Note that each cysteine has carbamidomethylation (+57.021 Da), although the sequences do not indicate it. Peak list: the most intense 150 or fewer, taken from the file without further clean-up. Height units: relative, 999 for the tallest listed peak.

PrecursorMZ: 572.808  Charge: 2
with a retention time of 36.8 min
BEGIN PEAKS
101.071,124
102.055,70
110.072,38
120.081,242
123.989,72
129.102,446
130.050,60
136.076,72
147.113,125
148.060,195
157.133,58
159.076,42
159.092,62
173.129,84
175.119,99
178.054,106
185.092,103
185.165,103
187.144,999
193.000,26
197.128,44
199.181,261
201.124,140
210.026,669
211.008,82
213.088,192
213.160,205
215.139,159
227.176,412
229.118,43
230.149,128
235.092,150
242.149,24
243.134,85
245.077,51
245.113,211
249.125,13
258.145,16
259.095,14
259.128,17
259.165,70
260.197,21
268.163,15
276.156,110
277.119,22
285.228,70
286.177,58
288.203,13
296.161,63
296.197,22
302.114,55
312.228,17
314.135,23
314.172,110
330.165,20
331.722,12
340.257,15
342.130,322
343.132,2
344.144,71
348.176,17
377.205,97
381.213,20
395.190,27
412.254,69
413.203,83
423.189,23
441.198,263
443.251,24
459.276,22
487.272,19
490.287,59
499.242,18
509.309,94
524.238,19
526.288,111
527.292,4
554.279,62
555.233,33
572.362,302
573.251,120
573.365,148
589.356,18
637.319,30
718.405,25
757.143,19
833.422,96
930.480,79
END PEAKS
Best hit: TLPDEVLTKE - 99%
Modifications: none
Calculated mass: 1143.6023 Da
Protein's organism: Mus musculus
Order taken from the database: T1-L2
Matched peaks:
* 187.144 = a2
* 342.130 = internal-PDE
* 441.198 = internal-PDEV
* 148.060 = y1
* 215.139 = b2
* 276.156 = y2
* 377.205 = y3
* 833.422 = y7
* 930.480 = y8
* 344.144 = internal-DEV
* 102.055 = imm(E)
* 554.279 = internal-PDEVL
* 130.050 = y1-H2O
* 490.287 = y4
* 286.177 = y5-H2O^2
* 197.128 = b2-H2O
* 637.319 = b6-H2O
* 718.405 = y6
* 443.251 = internal-EVLT
* 589.356 = y5
* 259.128 = y2-NH3
* 258.145 = y2-H2O
* 343.132 = internal-PDE+i

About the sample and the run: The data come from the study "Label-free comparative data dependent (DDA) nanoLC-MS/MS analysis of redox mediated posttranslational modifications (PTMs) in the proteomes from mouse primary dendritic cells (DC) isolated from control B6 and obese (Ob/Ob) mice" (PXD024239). Organism(s): Mus musculus. The protease here was trypsin. These spectra were measured on Q Exactive HF.